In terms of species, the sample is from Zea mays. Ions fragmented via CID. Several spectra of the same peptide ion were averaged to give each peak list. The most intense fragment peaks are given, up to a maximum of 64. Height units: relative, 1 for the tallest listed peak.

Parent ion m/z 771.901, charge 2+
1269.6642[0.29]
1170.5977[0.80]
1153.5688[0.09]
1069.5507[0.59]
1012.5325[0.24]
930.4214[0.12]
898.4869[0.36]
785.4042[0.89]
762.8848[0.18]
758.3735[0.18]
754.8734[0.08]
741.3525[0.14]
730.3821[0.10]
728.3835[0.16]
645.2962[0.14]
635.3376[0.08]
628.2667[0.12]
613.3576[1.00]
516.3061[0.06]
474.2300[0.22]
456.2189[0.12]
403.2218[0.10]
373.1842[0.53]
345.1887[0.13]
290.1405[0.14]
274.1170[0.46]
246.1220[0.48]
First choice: C[+57.0215]LVTGNLGDPLIDR
Posterior probability: 99%
Elemental formula: C65H111N19O22S
Share of listed intensity explained: 99%
Bond coverage: 11 of 13
Residues whose order the peaks leave open: C1-L2, D13-R14
Assigned peaks:
- 246.12: a2+
- 274.12: b2+
- 290.14: y2+
- 345.19: a3+
- 373.18: b3+
- 403.22: y3+
- 456.22: b4-H2O+
- 474.23: b4+
- 516.31: y4+
- 613.36: y5+
- 628.27: b6-NH3+
- 635.34: y12++
- 645.30: b6+
- 728.38: y6+
- 730.38: a7+
- 741.35: b7-NH3+
- 758.37: b7+
- 762.88: prec-H2O++
- 785.40: y7+
- 898.49: y8+
- 930.42: b9+
- 1012.53: y9+
- 1069.55: y10+
- 1153.57: y11-NH3+
- 1170.60: y11+
- 1269.66: y12+